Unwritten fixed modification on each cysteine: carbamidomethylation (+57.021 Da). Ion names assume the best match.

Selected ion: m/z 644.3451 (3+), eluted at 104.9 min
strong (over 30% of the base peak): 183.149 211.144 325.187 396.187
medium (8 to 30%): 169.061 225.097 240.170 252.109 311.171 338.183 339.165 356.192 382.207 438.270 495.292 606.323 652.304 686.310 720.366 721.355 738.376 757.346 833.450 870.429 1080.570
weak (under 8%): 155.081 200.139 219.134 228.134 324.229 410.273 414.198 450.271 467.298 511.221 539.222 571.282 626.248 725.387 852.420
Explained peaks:
mz,ion
155.081,internal-GP
169.061,b2-H2O
183.149,internal-PI-CO
200.139,internal-IN-CO
211.144,internal-PI
219.134,y2
225.097,internal-HS
228.134,internal-IN
252.109,internal-NH
324.229,internal-IPL
325.187,internal-PIN
338.183,y3-H2O
339.165,b4-H2O
356.192,y3
382.207,internal-GPIN
396.187,b5-H2O
414.198,b5
438.270,internal-PINI
571.282,y5
606.323,b7-H2O
686.310,y6
720.366,b8-H2O
721.355,b8-NH3
738.376,b8
757.346,y7
833.450,b9-H2O
852.420,y8-H2O
870.429,y8
1080.570,y10
Match: EGGLGPINIPLLADTNHSL
Est. probability: 0.99
Modifications: none
Theoretical neutral mass: 1930.0160 Da
Precursor mass error: -1.3 ppm
Matched intensity: 83%
Protein match: Peroxiredoxin TSA1 (TSA1, P34760)
Protein positions: 90-108
Taxon: Saccharomyces cerevisiae
Cleavage: one end was not made by the enzyme

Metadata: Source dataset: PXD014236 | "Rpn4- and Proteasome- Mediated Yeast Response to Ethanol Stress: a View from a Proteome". Sample from Saccharomyces cerevisiae. Protein cleavage by trypsin. The instrument used was Q Exactive HF.